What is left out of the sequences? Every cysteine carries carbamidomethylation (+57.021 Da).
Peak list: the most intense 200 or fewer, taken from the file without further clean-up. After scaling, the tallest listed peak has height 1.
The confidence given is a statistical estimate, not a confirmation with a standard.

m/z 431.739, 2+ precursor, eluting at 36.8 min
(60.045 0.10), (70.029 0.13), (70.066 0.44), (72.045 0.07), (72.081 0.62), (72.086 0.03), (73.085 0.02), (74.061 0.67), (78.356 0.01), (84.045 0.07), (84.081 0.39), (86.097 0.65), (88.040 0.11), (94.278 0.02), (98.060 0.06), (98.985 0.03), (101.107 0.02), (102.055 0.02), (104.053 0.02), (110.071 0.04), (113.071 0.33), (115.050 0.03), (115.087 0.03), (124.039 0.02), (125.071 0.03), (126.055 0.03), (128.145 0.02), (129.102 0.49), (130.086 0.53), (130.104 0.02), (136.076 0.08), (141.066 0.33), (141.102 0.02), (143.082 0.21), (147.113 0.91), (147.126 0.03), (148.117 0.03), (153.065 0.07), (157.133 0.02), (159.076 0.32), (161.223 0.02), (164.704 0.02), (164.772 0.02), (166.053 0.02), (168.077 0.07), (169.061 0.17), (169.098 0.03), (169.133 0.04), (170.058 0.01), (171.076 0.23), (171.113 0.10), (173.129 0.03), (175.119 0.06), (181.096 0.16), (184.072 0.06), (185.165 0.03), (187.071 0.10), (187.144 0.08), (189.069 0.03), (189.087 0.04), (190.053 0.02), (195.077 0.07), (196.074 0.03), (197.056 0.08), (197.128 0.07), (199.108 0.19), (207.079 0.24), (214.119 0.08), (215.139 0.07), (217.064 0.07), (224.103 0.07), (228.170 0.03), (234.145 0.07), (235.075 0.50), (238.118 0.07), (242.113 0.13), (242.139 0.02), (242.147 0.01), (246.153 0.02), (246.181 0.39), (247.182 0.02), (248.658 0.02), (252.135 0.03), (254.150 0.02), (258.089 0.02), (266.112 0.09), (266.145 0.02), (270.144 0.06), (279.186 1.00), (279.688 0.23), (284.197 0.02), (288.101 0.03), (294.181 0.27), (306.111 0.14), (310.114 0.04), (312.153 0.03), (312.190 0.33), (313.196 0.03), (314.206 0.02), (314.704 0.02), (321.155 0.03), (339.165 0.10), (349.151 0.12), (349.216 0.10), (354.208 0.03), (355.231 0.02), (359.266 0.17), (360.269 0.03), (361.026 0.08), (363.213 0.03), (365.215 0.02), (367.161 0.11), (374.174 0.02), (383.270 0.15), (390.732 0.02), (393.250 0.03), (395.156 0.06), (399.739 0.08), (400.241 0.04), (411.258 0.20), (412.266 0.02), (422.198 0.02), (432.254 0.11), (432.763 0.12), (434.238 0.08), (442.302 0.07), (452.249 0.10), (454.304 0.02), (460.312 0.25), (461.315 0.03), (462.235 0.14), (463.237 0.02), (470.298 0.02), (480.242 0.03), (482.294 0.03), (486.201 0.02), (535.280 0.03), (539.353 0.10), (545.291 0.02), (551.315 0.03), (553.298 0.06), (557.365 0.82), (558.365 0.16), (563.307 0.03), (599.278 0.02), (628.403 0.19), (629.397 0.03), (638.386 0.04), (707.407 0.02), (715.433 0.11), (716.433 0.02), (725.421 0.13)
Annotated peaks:
147.113: y1
246.181: y2
359.266: y3
460.312: y4
557.365: y5
279.186: y5++
628.403: y6
314.704: y6++
715.433: y7
235.075: b2
306.111: b3
129.102: y1-H2O
130.086: y1-NH3
228.170: y2-H2O
442.302: y4-H2O
539.353: y5-H2O
349.216: y7-H2O++
171.076: b2-CH4SO
217.064: b2-H2O
242.113: b3-CH4SO
288.101: b3-H2O
339.165: b4-CH4SO
486.201: b5-H2O
553.298: b6-CH4SO
207.079: a2
399.739: precursor-CH4SO++
141.066: int(SA-H2O)
141.102: int(AP-CO)
159.076: int(SA)
169.098: int(AP)
171.113: int(PT-CO)
181.096: int(PT-H2O)
187.144: int(TL-CO)
197.128: int(TL-H2O)
199.108: int(PT)
215.139: int(TL)
252.135: int(APT-H2O)
270.144: int(APT)
294.181: int(PTL-H2O)
312.190: int(PTL)
314.206: int(TLV)
411.258: int(PTLV)
60.045: imm(S)
70.066: imm(P)
72.081: imm(V)
74.061: imm(T)
84.081: imm(K-NH3)
86.097: imm(L/I)
101.107: imm(K)
104.053: imm(M)
73.085: imm(V) M+1
130.104: y1-H2O M+1
148.117: y1 M+1
247.182: y2 M+1
279.688: y5++ M+1
313.196: int(PTL) M+1
360.269: y3 M+1
400.241: precursor-CH4SO++ M+1
461.315: y4 M+1
558.365: y5 M+1
716.433: y7 M+1
Matches:
* M(+15.99)SAPTLVK | 0.99
Modified residues: oxidation on M1 | Chemical formula: C37H67N9O12S | Explained intensity: 73% | Bond coverage: 7 of 7

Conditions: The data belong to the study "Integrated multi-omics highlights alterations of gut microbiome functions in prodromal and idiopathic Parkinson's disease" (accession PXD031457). Recorded for this sample: organism: human gut metagenome; material: feces; clinical group: idiopathic REM sleep behaviour disorder. The peptides result from digestion with trypsin. The peptides were measured on Q Exactive HF.